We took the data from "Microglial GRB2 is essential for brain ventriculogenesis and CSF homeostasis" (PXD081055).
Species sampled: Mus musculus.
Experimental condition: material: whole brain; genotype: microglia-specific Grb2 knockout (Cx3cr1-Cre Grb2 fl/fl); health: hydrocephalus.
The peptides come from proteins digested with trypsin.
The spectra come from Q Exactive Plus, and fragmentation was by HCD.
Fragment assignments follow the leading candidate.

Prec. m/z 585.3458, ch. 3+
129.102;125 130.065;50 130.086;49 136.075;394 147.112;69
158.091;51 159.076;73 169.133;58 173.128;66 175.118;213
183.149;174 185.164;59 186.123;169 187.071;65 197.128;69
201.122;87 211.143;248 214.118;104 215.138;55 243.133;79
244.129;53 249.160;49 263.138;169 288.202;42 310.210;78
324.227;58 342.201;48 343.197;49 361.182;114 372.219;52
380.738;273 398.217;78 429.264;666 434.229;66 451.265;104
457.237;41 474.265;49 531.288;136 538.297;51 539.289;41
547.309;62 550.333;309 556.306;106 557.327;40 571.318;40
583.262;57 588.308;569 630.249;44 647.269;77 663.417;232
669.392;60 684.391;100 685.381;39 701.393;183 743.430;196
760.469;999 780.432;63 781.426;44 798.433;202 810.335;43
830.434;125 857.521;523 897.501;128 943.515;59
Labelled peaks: y1 +R at 175.12, y2 +L at 288.20, y3 +Y at 451.27, y4 +V at 550.33, y5 +I at 663.42, y6 +P at 760.47, y6++ at 380.74, y7 +P at 857.52, y7++ at 429.26, b2 +NV at 214.12, b4 +DK at 457.24, b5 +V at 556.31, b6 +L at 669.39, b7 +E at 798.43, b8 +V at 897.50, y1-NH3 at 158.09, b5-H2O at 538.30, a2 at 186.12, internal VP-CO at 169.13, internal PI-CO at 183.15, internal VP at 197.13, internal PI at 211.14, internal LE-CO at 215.14, internal LE at 243.13, internal DK at 244.13, internal VY at 263.14, internal PIV at 310.21, internal VLE at 342.20, internal VDK at 343.20, imm. Y at 136.08
Call: NVDKVLEVPPIVYLR 0.99
Formula: C82H136N20O22 | Precursor error: +1.0 ppm | Intensity explained: 66% | Cleavages seen: 12 of 14 | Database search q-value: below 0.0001 | Precursor neutral mass: 1753.016 Da | Order not shown by the fragments: N1-V2, D3-K4
Looks chimeric with: DAFQNAYLELGGLGER, charge 3, m/z 584.96; its peaks: b2 at 187.07, y3 at 361.18, y4 at 474.27, y5 at 531.29, y6 at 588.31, y7 at 701.39, b7 at 810.34, y8 at 830.43, y9 at 943.52